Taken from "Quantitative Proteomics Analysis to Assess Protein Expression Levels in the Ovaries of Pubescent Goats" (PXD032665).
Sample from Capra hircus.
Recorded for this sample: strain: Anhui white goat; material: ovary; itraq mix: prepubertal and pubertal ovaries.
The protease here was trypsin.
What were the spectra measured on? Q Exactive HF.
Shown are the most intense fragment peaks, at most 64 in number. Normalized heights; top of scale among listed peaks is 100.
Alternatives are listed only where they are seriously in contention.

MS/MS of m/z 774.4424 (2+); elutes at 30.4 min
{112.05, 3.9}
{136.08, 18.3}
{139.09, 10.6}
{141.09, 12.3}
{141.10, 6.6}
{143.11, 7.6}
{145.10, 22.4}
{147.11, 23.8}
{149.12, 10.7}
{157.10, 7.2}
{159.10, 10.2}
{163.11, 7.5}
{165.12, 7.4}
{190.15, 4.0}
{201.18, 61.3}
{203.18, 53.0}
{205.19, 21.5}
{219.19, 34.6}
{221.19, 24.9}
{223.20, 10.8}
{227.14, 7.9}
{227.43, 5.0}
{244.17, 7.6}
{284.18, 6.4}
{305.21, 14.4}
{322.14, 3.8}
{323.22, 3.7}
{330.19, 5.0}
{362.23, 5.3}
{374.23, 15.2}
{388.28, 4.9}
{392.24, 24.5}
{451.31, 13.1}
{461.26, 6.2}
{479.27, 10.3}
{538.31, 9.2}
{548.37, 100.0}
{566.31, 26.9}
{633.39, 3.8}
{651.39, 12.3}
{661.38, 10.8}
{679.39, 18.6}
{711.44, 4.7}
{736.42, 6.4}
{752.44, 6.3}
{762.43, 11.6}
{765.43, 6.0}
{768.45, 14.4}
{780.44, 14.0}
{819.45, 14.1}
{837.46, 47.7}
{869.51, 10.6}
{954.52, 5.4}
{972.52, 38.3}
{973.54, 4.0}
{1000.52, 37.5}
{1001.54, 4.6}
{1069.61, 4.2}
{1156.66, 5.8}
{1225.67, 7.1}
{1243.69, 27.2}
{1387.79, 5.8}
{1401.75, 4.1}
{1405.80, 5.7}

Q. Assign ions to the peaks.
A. 136.08 -> imm(Y) | 305.21 -> tag ion | 322.14 -> internal TGY | 392.24 -> b1 | 451.31 -> y1 | 461.26 -> b2-18 | 479.27 -> b2 | 538.31 -> a3 | 548.37 -> y2 | 566.31 -> b3 | 661.38 -> b4-18 | 679.39 -> b4 | 711.44 -> y3 | 752.44 -> a5 | 762.43 -> b5-18 | 765.43 -> prec-18(2+) | 768.45 -> y4 | 780.44 -> b5 | 819.45 -> b6-18 | 837.46 -> b6 | 869.51 -> y5 | 972.52 -> a7 | 1000.52 -> b7 | 1069.61 -> y7 | 1156.66 -> y8

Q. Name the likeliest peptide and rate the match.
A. [iTRAQ8plex]-SSSLTGYPK[iTRAQ8plex] (confident)

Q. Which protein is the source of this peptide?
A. Transcription factor A, mitochondrial (A0A8C2RXQ6), residues 43 to 51 (shared; other genes: 4).

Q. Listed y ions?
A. y1, y2, y3, y4, y5, y7 and y8.

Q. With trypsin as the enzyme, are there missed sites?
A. Zero.